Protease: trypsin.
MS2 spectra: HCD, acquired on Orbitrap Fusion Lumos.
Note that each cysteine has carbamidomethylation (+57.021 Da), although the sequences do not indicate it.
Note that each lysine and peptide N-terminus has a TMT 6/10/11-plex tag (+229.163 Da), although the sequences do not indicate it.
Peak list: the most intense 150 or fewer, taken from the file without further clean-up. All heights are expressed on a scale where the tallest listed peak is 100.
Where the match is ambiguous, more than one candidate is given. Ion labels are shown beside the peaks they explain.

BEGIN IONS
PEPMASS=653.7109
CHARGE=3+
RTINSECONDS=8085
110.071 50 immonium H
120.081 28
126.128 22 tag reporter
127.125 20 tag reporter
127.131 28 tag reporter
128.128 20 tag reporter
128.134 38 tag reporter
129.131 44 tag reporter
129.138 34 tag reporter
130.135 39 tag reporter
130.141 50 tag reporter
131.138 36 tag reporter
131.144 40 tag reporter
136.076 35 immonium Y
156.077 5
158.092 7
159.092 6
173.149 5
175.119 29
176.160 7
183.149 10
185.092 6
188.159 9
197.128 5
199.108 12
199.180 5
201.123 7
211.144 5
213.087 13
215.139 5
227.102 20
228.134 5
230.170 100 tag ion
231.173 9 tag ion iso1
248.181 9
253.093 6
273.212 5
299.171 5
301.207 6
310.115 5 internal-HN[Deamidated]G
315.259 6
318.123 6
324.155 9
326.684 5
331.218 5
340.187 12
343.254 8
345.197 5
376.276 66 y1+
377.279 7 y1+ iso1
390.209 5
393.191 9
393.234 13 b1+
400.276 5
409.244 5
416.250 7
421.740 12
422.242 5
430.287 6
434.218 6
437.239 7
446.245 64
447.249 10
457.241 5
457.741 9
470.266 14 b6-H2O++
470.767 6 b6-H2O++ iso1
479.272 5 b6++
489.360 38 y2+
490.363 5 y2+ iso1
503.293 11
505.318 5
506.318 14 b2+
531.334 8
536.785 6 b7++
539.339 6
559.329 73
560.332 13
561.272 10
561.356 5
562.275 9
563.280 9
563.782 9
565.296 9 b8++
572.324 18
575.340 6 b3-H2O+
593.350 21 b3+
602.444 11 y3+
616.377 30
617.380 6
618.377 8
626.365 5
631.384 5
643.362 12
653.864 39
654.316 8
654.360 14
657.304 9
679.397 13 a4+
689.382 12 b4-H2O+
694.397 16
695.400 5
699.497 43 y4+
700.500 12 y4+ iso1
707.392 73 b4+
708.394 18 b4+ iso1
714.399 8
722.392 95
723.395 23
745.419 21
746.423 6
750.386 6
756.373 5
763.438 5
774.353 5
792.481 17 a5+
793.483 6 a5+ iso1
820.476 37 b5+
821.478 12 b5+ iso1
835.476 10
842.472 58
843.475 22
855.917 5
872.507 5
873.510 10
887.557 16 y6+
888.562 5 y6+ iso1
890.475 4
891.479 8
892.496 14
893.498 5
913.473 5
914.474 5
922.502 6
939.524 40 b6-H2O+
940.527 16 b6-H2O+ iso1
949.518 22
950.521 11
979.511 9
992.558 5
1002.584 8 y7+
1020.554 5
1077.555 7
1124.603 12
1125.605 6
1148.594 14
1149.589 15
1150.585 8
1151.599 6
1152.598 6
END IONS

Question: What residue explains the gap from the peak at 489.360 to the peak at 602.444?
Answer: Observed 113.084, residue mass 113.084, matched to leucine or isoleucine (L/I).

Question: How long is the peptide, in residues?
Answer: The peptide has 13 residues.

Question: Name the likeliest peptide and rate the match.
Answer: YLSNLHN[Deamidated]GMPLLK (prob. 99%)

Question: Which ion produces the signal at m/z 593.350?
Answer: The ion observed at m/z 593.350 is b3+. It represents the first 3 residues (YLS), charge 1+.

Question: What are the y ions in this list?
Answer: y1, y2, y3, y4, y6 and y7.